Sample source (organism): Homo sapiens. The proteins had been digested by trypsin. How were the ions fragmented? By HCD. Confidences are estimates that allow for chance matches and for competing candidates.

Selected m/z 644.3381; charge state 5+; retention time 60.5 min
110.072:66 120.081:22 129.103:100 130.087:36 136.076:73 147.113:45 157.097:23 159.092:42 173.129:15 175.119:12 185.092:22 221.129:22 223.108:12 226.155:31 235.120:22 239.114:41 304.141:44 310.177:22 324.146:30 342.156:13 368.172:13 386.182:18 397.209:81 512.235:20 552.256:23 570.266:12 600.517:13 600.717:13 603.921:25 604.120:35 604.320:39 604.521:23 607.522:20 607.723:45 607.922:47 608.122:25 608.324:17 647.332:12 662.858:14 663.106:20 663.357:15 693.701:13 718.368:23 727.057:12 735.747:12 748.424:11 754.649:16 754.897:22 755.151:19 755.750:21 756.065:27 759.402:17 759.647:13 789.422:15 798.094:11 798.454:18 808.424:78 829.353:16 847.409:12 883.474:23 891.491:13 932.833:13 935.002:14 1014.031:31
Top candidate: SPHTFPKGTSVIARNQVRLAEVWMDSYK, 0.90
Mods: none; Formula: C144H225N41O41S; Theoretical neutral mass: 3216.6502 Da; Precursor mass error: +1.2 ppm; Share of listed intensity explained: 62%; Cleavages seen: 10 of 27; Protein: Polypeptide N-acetylgalactosaminyltransferase 6 (GALNT6, Q8NCL4); Location: 413-440; Species: Homo sapiens
What each peak is: 129.103 is y(1)-H2O, 397.209 is y(3), 808.424 is y(21)+++, 136.076 is imm. Y, 110.072 is imm. H, 607.922 is y(26)^5 2nd isotope, 607.723 is y(26)^5 isotope, 147.113 is y(1), 304.141 is b(3)-H2O, 159.092 is imm. W, 239.114 is internal-HT, 130.087 is y(1)-NH3, 226.155 is internal-PK, 608.122 is y(26)^5 3rd isotope, 157.097 is a(2), 883.474 is y(23)+++, 552.256 is b(5)-H2O, 185.092 is b(2), 120.081 is imm. F, 310.177 is y(2), 235.120 is internal-PH, 607.522 is y(26)^5, 512.235 is y(4), 386.182 is internal-HTF, 829.353 is y(6), 789.422 is y(20)+++, 693.701 is y(17)+++, 368.172 is internal-HTF-H2O, 570.266 is b(5)